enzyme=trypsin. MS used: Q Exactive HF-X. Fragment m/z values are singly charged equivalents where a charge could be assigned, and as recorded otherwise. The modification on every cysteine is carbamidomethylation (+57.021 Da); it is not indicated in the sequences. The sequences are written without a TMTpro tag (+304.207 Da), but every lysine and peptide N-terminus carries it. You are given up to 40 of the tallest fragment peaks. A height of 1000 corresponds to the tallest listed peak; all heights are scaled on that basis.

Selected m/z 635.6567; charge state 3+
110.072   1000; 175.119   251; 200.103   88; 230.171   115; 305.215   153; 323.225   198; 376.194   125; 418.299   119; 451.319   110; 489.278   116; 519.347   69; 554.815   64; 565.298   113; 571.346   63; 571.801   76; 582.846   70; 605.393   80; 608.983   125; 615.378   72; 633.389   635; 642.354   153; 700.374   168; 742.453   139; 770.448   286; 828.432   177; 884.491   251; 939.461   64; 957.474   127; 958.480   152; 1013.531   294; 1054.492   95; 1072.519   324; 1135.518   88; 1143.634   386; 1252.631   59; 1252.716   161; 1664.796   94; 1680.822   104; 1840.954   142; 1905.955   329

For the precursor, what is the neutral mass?
Subtract 1.00728 from the m/z and multiply the result by 3: 1903.948 Da.

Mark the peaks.
imm H at 110.072; b(3) at 633.389; b(6) at 1013.531; b(4) at 770.448; b(5) at 884.491; y(1) at 175.119; y(7)-CH4SO at 828.432; y(6)-CH4SO at 700.374; cleaved tag at 305.215; y(8)-CH4SO 13C at 958.480; a(4) at 742.453; y(8)-CH4SO at 957.474; y(3) at 376.194; b(1) at 418.299; y(4) at 489.278; y(9) at 1135.518; a(3) at 605.393; b(3)-H2O at 615.378; b(2) at 519.347; b(8)-NH3 at 1252.631

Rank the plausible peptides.
LTNHNEQQM[Oxidation]LSNR
Confidence: 0.99
Could also be: n/a

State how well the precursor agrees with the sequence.
The theoretical m/z is 635.6571, which gives an error of -0.6 ppm.

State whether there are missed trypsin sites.
None were missed.

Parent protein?
Ubiquitin-conjugating enzyme E2 variant 3 isoform X1 (UEVLD, A0A9F5N183), residues 380 to 392.

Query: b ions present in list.
b1, b2, b3, b4, b5 and b6.